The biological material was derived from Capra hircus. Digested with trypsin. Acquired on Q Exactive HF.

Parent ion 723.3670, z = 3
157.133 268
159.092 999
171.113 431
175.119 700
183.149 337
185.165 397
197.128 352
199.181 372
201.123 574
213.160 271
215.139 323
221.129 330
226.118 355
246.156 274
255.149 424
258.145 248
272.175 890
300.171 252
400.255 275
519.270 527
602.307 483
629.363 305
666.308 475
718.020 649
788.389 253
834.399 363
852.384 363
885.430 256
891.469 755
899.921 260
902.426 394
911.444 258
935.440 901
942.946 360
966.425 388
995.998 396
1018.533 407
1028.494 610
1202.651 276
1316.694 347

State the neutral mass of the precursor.
Subtract 1.00728 from the m/z and multiply the result by 3: 2167.079 Da.

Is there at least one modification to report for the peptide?
Yes. Modification entry: oxidation on M15 and carbamidomethylation on C16.

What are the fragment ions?
y1 at 175.119; y2 at 246.156; y4 at 519.270; y5 at 666.308; y6 at 852.384; y7 at 966.425; y15++ at 885.430; y16++ at 942.946; b2 at 171.113; b10 at 1018.533; b12 at 1202.651; b13 at 1316.694; y5-CH4SO at 602.307; y6-CH4SO at 788.389; y7-CH4SO at 902.426; Imm-W at 159.092

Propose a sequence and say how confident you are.
LGLDGYRGVSLANWM[+15.9949]C[+57.0215]LAR [99%]

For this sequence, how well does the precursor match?
By calculation the m/z is 723.3628, which means an error of +5.8 ppm.

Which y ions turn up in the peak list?
y1, y2, y4, y5, y6, y7, y15 and y16.